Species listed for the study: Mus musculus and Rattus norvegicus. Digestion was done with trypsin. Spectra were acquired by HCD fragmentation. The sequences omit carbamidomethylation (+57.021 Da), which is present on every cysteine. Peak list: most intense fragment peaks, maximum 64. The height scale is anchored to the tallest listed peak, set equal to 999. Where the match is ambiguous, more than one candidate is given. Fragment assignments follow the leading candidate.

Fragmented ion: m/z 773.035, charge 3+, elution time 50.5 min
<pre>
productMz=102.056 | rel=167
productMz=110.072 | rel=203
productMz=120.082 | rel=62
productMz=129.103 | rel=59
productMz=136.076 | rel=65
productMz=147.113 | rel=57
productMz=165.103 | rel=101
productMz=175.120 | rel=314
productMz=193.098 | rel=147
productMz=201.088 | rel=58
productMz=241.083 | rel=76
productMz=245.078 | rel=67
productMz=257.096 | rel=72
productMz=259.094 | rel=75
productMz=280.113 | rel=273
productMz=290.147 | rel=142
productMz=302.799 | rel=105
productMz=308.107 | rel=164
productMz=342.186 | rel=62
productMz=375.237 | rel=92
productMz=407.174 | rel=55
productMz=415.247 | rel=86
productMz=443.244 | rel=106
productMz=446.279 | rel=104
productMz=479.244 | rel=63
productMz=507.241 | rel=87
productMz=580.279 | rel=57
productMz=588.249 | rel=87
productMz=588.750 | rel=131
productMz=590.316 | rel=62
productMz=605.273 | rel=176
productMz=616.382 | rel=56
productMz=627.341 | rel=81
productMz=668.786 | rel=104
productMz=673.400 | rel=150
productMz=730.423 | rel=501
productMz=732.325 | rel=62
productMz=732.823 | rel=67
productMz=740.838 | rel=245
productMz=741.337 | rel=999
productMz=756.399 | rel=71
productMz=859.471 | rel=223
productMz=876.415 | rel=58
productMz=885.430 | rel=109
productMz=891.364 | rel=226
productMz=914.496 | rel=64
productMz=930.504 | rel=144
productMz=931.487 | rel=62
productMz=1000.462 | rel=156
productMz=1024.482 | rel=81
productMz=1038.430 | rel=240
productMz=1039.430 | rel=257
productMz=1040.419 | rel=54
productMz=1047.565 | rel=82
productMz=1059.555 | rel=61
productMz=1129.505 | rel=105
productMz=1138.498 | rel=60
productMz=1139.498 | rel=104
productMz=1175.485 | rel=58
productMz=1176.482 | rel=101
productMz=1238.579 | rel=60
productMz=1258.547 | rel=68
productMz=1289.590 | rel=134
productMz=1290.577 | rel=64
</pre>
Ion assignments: 102.06: imm. E; 175.12: y1; 375.24: y3; 446.28: y4; 616.38: y6; 627.34: b5; 673.40: y7; 730.42: y8; 756.40: b6; 859.47: y9; 885.43: b7; 930.50: y10; 1000.46: b8; 1059.56: y11; 1129.51: b9; 1258.55: b10
Peptide call: LRIEDEEDEEEAEGGGLASLR
Certainty: 99%
Other candidates: n/a
Formula: C94H153N27O41
Calculated mass: 2316.0717 Da
Intensity explained: 29%
Cleavages seen: 14 of 20
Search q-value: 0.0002
Measured neutral mass: 2316.083 Da
Residues the ladder does not order: L1-D5, G16-L17, S19-L20